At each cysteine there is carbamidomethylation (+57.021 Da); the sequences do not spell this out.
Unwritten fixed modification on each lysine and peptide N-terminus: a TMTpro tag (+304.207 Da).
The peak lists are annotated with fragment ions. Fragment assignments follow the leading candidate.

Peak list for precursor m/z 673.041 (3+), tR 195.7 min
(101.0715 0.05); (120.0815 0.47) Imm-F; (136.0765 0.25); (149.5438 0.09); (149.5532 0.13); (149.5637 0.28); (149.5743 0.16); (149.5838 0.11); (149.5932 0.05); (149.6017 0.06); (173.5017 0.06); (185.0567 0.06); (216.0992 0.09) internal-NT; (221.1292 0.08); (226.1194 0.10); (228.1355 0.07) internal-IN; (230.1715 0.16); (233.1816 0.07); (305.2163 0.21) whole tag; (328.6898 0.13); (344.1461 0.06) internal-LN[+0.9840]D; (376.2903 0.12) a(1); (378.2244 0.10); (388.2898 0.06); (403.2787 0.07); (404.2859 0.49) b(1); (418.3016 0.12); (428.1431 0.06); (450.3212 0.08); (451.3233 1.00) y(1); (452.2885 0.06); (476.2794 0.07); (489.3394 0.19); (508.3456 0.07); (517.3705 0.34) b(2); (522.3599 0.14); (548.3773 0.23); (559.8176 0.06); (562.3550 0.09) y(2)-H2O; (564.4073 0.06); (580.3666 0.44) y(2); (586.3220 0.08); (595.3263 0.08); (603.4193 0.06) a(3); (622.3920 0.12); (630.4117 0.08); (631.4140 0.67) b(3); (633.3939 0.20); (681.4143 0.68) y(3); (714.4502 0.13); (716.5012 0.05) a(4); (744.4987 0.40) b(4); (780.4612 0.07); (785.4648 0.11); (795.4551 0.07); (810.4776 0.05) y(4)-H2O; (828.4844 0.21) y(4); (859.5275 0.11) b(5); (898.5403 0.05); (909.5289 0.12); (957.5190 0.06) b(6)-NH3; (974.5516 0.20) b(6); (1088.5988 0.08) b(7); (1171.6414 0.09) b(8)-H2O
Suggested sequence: VINLN[+0.9840]DNTFTEK
Confidence in the match: secure
Modified residues: deamidation on N5; Molecular formula: C77[13C]14H147N17[15N]4O29; Theoretical neutral mass: 2016.1025 Da; Intensity explained: 58%; Cleavages seen: 11 of 11; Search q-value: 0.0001; Source protein: Ran GTPase-activating protein 1 (Rangap1, P46061); Position in protein: 240-251; Taxon: Mus musculus

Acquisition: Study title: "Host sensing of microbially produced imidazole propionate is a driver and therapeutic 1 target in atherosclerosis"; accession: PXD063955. The sample was prepared from Mus musculus. Protease: trypsin. The spectra come from Orbitrap Fusion, and fragmentation was by HCD.